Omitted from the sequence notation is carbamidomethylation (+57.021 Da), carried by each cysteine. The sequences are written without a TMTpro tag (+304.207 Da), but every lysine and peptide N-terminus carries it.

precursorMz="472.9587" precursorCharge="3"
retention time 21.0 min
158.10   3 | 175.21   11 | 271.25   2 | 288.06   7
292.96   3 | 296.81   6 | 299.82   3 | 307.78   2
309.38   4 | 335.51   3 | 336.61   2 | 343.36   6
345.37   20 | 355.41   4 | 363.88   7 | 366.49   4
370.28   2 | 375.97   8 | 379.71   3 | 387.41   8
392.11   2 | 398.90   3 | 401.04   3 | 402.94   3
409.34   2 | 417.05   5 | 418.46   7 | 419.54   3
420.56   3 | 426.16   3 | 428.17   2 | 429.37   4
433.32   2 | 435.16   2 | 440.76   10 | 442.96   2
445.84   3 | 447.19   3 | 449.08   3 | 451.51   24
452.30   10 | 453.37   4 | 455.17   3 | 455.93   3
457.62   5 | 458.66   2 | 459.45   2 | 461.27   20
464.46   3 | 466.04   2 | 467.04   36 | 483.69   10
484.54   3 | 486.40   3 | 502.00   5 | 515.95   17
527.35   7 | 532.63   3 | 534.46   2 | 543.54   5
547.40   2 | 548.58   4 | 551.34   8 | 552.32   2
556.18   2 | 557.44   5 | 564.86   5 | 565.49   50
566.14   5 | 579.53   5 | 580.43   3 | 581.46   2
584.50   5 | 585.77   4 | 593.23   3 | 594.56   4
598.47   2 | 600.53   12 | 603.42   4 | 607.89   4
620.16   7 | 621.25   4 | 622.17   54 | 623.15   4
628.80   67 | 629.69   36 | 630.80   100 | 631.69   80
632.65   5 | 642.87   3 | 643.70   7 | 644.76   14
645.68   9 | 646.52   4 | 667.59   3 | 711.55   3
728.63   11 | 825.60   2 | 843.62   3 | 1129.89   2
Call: LRDQGGVVLR (99%)
Mods: only the fixed ones
Elemental formula: C55[13C]7H110N18[15N]2O17
Backbone bonds with an ion: 9 of 9
Residues the ladder does not order: none
Fragment ions: 175.21: y1 | 387.41: y3 | 486.40: y4 | 543.54: y5 | 600.53: y6 | 728.63: y7 | 843.62: y8 | 418.46: b1 | 345.37: b3^2 | 515.95: b7^2 | 565.49: b8^2 | 622.17: b9^2 | 271.25: y2-NH3

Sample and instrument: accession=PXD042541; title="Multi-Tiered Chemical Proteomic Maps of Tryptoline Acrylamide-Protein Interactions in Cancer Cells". Sample species: Homo sapiens. Human cancer cells treated with alkynylated stereoprobes; labelled proteins enriched and analysed by multiplexed chemoproteomic LC-MS/MS on Orbitrap Fusion/Eclipse. Experimental condition: strain: Ramos; material: cells. The protein sample was treated with trypsin for digestion. Fragmentation mode: CID. Fragment masses are of low resolution, good to about 0.5 m/z.